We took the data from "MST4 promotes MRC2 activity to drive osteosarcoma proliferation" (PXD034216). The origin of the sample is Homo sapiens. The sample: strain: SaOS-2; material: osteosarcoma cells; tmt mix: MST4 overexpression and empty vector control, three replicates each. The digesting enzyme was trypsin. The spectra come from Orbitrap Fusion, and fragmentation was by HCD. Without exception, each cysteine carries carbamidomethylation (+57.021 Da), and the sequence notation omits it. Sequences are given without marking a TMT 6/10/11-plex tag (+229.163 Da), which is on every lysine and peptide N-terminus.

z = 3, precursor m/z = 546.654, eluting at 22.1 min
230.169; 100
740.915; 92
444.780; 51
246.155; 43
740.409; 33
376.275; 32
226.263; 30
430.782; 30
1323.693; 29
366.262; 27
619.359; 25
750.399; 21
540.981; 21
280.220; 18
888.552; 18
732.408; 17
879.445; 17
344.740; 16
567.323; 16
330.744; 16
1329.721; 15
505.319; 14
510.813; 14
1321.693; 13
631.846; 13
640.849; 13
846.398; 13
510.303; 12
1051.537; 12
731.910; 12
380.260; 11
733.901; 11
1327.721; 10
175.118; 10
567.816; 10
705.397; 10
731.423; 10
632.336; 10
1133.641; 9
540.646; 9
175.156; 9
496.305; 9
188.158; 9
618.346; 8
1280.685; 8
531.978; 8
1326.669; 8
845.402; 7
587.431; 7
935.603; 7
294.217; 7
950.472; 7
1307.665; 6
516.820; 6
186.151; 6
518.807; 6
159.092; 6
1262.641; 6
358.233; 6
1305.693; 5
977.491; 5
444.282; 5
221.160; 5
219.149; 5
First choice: KTAEMNEK (99%)
Modifications: only the fixed ones
Molecular formula: C62[13C]12H127N14[15N]3O21S
Calculated mass: 1636.9427 Da
Intensity explained: 40%
Backbone bonds with an ion: 7 of 7
Taxon: Homo sapiens
Order not shown by the fragments: none
Ions assigned: 230.169: whole tag, 294.217: b1 2+, 344.740: b2 2+, 376.275: y1, 380.260: b3 2+, 444.780: b4 2+, 505.319: y2, 510.303: b5 2+, 540.646: p-H2O 3+, 540.981: p-NH3 3+, 567.323: b6 2+, 587.431: b1, 619.359: y3, 631.846: b7 2+, 750.399: y4, 879.445: y5, 888.552: b4, 950.472: y6, 1051.537: y7, 1133.641: b6